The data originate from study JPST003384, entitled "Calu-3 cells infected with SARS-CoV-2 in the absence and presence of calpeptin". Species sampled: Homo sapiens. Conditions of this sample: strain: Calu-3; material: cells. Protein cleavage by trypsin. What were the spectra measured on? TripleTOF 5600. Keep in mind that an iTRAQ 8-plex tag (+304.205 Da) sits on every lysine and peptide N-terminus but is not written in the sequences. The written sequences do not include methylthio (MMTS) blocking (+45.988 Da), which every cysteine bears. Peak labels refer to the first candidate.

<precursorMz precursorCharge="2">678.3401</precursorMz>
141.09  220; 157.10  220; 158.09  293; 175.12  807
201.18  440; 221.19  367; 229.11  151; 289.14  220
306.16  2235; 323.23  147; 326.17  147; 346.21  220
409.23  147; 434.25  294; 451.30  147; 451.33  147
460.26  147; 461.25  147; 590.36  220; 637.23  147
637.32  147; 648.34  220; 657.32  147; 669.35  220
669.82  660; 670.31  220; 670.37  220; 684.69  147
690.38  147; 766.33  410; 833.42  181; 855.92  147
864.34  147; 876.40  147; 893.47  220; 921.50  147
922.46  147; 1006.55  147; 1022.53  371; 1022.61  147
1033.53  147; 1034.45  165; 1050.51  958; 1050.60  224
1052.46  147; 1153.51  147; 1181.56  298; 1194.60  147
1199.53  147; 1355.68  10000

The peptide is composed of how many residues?
8 residues.

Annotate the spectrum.
* 175.12 = y1
* 306.16 = y2
* 766.33 = y6
* 434.25 = b1
* 590.36 = b2
* 461.25 = b5++
* 1050.51 = b6
* 1181.56 = b7
* 833.42 = b4-NH3
* 1022.53 = a6
* 669.82 = p-NH3++
* 1355.68 = p

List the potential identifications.
EREMAEMR (prob. 95%)

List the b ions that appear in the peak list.
b1, b2, b5, b6 and b7.

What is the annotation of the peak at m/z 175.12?
m/z 175.12 corresponds to y1, i.e. the last residue (R), charge 1+.

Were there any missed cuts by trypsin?
1 altogether: after R2.

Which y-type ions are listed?
y1, y2 and y6.